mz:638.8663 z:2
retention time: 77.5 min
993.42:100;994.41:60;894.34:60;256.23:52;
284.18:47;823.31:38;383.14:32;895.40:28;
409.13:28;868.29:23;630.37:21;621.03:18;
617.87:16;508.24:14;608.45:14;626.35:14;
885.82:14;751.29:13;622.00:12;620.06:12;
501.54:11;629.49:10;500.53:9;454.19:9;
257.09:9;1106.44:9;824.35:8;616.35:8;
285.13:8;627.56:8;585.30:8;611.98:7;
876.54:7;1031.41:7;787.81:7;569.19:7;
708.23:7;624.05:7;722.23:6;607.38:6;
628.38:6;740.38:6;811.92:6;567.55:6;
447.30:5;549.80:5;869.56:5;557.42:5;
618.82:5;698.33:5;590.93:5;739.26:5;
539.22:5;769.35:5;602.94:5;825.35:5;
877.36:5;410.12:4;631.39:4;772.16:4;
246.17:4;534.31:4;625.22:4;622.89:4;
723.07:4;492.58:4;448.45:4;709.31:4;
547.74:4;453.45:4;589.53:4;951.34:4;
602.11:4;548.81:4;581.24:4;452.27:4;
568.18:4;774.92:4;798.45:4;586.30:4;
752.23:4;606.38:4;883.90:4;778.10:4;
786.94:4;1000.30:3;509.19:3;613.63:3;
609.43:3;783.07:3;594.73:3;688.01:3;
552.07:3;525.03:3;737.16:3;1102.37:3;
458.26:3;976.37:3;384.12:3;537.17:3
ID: [+57.0215]-LLVADSLVYAR - 0.75
Annotation: 246.17 [y2], 409.13 [y3], 508.24 [y4], 708.23 [y6], 823.31 [y7], 894.34 [y8], 993.42 [y9], 1106.44 [y10], 284.18 [b2], 383.14 [b3], 454.19 [b4], 569.19 [b5], 769.35 [b7], 868.29 [b8], 1031.41 [b9], 976.37 [y9-NH3], 751.29 [b7-H2O], 256.23 [a2], 384.12 [b3 isotope], 410.12 [y3 isotope], 509.19 [y4 isotope], 752.23 [b7-H2O isotope], 824.35 [y7 isotope], 895.40 [y8 isotope], 994.41 [y9 isotope]

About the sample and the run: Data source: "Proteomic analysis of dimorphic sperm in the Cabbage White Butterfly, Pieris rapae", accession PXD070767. The biological source of the sample is Pieris rapae rapae. Sample details: health: wild-caught adult male. Digestion enzyme: trypsin. Tandem mass spectra were obtained on Orbitrap Fusion Lumos by means of CID fragmentation. Fragment tolerance: 0.5 m/z.